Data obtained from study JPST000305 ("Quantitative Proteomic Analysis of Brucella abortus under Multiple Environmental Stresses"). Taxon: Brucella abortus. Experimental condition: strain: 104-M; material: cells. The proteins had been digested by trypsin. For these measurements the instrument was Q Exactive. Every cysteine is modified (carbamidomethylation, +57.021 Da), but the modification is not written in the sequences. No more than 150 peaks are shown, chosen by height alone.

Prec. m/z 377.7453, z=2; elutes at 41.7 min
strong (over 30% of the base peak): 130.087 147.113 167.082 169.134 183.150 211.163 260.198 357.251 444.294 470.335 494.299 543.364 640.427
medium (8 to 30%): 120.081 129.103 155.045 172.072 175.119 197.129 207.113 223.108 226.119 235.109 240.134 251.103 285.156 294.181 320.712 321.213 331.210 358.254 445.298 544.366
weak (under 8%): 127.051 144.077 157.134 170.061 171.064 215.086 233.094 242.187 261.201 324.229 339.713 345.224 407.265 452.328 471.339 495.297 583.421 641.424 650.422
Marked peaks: y1-H2O (129.103) | y1-NH3 (130.087) | a2 (144.077) | y1 (147.113) | b2-NH3 (155.045) | b2 (172.072) | y2-H2O (242.187) | y2 (260.198) | y2 isotope (261.201) | b3 (285.156) | internal-ILP (324.229) | y3 (357.251) | y3 isotope (358.254) | y4-H2O (452.328) | y4 (470.335) | y4 isotope (471.339) | y5 (583.421)
Peptide call: NGILPIK - 60%; NGLLPIK - 35%